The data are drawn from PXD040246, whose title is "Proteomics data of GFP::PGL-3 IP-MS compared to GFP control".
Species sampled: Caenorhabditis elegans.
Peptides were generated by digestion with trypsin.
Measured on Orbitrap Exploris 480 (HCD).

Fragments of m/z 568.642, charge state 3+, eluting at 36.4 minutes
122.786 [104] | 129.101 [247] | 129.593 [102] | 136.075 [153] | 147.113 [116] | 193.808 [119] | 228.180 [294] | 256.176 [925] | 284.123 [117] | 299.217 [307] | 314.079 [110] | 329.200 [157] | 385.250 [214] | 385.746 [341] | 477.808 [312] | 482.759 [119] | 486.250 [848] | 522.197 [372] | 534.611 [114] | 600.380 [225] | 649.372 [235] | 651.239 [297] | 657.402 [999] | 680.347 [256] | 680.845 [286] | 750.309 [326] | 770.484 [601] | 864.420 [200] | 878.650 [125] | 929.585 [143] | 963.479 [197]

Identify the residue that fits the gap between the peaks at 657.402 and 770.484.
The distance between the peaks is 113.082, which fits the residue mass of leucine or isoleucine (L/I), 113.084.

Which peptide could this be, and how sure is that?
RVC[Trioxidation]DEVAIIGSKPLR
Reliability: highly likely

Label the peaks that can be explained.
| m/z | ion |
|---|---|
| 228.180 | a2 |
| 256.176 | b2 |
| 329.200 | y6^2 |
| 385.250 | y3 |
| 385.746 | y7^2 |
| 477.808 | y9^2 |
| 522.197 | b4 |
| 600.380 | y5 |
| 649.372 | y12^2 |
| 651.239 | b5 |
| 657.402 | y6 |
| 750.309 | b6 |
| 770.484 | y7 |

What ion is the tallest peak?
The ion at m/z 657.402 is y6, corresponding to the last 6 residues (GSKPLR), charge 1+.

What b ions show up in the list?
b2, b4, b5 and b6.

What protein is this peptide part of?
Small ribosomal subunit protein eS17 (rps-17, O01692), residues 33 to 47.